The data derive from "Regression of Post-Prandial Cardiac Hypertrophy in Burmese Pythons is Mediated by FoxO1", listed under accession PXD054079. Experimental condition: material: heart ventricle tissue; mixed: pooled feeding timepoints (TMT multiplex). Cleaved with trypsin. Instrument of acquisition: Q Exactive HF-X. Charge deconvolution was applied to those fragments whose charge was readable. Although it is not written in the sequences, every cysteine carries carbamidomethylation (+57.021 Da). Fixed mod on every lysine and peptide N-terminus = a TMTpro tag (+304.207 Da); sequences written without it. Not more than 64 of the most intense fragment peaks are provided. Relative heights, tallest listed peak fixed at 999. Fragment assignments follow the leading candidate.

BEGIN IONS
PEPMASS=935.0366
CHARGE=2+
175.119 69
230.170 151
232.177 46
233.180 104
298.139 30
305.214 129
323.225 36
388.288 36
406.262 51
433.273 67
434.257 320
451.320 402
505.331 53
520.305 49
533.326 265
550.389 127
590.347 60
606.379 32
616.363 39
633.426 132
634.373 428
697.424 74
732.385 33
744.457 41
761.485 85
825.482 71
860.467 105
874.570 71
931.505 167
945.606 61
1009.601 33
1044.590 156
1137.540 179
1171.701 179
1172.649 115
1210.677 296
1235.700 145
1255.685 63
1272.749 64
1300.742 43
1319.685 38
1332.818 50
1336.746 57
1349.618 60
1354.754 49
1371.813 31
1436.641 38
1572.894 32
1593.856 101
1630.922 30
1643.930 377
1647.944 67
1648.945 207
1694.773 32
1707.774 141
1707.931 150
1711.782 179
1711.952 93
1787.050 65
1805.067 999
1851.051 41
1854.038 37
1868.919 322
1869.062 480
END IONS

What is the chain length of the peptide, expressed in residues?
Number of residues: 11.

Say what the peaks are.
298.139: int. PEA
305.214: cleaved tag
406.262: a1
434.257: b1
451.320: y1
505.331: a2
533.326: b2
550.389: y2
606.379: a3
616.363: b3-H2O
633.426: y3-CH4SO
634.373: b3
697.424: y3
761.485: y4-CH4SO
825.482: y4
860.467: b5
874.570: y5-CH4SO
931.505: b6
945.606: y6-CH4SO
1009.601: y6
1044.590: b7
1171.701: y8-CH4SO
1172.649: b8
1235.700: y8
1255.685: b9-CH4SO
1272.749: y9-CH4SO
1319.685: b9
1336.746: y9
1354.754: b10-CH4SO
1371.813: y10-CH4SO
1869.062: precursor

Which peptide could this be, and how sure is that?
1. EVTPEALQM[Oxidation]VK | 99%

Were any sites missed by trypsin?
No site was missed.